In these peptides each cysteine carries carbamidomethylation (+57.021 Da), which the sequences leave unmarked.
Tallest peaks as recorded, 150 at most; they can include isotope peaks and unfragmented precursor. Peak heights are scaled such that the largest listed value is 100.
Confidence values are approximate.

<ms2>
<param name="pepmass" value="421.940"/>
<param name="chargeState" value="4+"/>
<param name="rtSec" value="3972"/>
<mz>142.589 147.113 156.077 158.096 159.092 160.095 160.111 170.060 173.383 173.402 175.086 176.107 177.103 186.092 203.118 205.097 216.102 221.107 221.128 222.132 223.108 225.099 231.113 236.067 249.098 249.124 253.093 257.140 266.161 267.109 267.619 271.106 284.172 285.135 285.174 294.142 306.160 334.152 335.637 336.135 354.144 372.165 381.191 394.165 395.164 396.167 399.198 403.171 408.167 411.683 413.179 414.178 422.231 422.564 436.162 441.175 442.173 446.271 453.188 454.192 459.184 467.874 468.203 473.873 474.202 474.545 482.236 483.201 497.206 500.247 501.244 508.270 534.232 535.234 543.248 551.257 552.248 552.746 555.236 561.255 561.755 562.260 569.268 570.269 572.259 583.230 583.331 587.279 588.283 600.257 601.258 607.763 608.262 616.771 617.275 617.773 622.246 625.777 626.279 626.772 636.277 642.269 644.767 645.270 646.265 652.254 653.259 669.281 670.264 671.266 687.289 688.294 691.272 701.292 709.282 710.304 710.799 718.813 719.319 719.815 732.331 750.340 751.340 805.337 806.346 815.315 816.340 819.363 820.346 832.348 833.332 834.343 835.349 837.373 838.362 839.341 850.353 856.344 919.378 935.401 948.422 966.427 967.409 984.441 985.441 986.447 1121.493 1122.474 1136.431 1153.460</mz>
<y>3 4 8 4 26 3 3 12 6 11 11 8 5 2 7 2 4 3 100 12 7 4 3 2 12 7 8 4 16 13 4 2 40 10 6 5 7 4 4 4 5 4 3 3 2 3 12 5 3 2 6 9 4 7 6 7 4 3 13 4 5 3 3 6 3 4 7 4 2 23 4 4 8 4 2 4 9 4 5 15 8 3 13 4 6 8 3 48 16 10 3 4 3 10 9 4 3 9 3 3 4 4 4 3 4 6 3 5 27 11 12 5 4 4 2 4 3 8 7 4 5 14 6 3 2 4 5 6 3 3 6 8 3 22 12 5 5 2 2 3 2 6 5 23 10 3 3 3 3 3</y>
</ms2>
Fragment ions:
mz,ion
147.113,y1 +K
284.172,y2 +H
142.589,y2++
399.198,y3 +D
500.247,y4 +T
587.279,y5 +S
294.142,y5++
750.340,y6 +Y
837.373,y7 +S
984.441,y8 +F
1121.493,y9 +H
561.255,y9++
625.777,y10++ +E
718.813,y11++ +W
249.124,b2 +TF
935.401,b7
468.203,b7++
266.161,y2-H2O
381.191,y3-H2O
482.236,y4-H2O
569.268,y5-H2O
285.135,y5-H2O++
732.331,y6-H2O
819.363,y7-H2O
820.346,y7-NH3
966.427,y8-H2O
967.409,y8-NH3
552.248,y9-H2O++
616.771,y10-H2O++
710.304,y11-NH3++
231.113,b2-H2O
221.128,a2
225.099,int DH-CO
249.098,int EH-H2O
253.093,int DH
267.109,int EH
306.160,int FW-CO
334.152,int FW
372.165,int HFS
396.167,int EHF-H2O
414.178,int EHF
441.175,int STDH
453.188,int WEH
535.234,int HFSY
600.257,int FWEH
159.092,imm. W
160.095,imm. W iso1
222.132,a2 iso1
285.174,y2 iso1
454.192,int WEH iso1
552.746,y9-H2O++ iso1
561.755,y9++ iso1
562.260,y9++ iso2
570.269,y5-H2O iso1
588.283,y5 iso1
601.258,int FWEH iso1
617.275,y10-H2O++ iso1
617.773,y10-H2O++ iso2
626.279,y10++ iso1
710.799,y11-NH3++ iso1
719.319,y11++ iso1
719.815,y11++ iso2
751.340,y6 iso1
985.441,y8 iso1
986.447,y8 iso2
Candidate: TFWEHFSYSTDHK
Certainty: secure
Mods: none; Molecular formula: C79H101N19O23; Calculated mass: 1683.7318 Da; Share of listed intensity explained: 61%; Bonds covered: 11 of 12; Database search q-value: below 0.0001; Taxon: Ferrimicrobium acidiphilum

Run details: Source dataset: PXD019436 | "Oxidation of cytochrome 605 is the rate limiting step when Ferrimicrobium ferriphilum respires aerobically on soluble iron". Species: Ferrimicrobium acidiphilum DSM 19497. Recorded for this sample: run type: fraction series; strain: DSM 19497; material: cells; fraction: basic reverse phase fraction 01. The protease used was trypsin. Instrument = Orbitrap Fusion; fragmentation = HCD.